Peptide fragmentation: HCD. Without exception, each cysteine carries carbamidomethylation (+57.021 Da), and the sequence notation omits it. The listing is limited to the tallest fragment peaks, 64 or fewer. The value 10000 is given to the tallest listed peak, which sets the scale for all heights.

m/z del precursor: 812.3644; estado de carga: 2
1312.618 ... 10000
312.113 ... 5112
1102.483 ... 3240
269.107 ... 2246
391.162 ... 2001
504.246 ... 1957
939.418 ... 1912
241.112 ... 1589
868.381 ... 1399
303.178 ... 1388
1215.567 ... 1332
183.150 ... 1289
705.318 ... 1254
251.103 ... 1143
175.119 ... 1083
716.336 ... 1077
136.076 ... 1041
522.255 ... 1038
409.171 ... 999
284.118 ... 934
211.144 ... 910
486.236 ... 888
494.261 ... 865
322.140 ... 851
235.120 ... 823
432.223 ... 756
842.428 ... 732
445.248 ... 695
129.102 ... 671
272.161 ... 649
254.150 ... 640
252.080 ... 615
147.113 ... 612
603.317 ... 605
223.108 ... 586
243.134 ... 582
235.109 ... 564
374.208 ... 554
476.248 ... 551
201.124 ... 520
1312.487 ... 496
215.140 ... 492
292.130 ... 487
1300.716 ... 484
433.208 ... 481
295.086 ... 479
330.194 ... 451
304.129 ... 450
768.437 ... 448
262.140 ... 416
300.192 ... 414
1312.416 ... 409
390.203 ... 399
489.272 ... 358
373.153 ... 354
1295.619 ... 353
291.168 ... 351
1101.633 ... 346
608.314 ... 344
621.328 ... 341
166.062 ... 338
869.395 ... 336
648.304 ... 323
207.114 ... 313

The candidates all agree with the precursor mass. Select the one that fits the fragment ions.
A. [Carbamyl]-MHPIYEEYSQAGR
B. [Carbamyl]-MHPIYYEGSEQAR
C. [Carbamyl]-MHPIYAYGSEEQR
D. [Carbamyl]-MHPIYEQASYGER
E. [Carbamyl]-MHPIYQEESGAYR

Candidate C.

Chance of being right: 99%
Annotated peaks: 136.076 (imm(Y)), 175.119 (y1+), 183.150 (int. PI-CO), 207.114 (int. YA-CO), 211.144 (int. PI), 235.109 (int. YA), 235.120 (int. HP), 284.118 (a2+), 292.130 (int. AYG), 303.178 (y2+), 312.113 (b2+), 374.208 (int. PIY), 409.171 (b3+), 432.223 (y3+), 445.248 (int. PIYA), 522.255 (b4+), 705.318 (y6+), 716.336 (y12-H2O++), 868.381 (y7+), 939.418 (y8+), 1102.483 (y9+), 1215.567 (y10+), 1312.618 (y11+)